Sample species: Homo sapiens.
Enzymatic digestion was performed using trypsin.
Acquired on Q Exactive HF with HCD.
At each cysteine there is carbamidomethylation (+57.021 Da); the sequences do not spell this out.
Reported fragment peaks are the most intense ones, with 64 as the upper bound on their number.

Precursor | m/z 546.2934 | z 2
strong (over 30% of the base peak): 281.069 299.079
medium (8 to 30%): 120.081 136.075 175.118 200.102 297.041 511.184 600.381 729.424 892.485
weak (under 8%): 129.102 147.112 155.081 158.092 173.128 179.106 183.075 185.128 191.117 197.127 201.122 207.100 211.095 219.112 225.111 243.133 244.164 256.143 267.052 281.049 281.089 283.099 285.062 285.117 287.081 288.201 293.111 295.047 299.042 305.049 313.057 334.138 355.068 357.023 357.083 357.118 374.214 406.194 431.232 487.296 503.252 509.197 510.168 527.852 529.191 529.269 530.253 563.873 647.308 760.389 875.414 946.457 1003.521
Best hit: AQYELIAQR
Match probability: 99%
Mods: none; Precursor error: -4.4 ppm; Matched intensity: 24%; Backbone bonds with an ion: 6 of 8; From protein: Keratin, type II cytoskeletal 79 (KRT79, Q5XKE5); Organism: Homo sapiens; Measured neutral mass: 1090.572 Da
Ions assigned:
  175.118 y1 +R
  374.214 y3 +AQ
  487.296 y4 +I
  600.381 y5 +L
  729.424 y6 +E
  892.485 y7 +Y
  200.102 b2 +AQ
  158.092 y1-17
  1003.521 y8-17
  183.075 b2-17
  406.194 int(YEL)
  136.075 imm. Y
Probably mixed in: FADLSEAANR, charge 2, m/z 547.27; its peaks: b2 219.112, b3 334.138, y4 431.232, y6 647.308, y7 760.389, y8 875.414, y9 946.457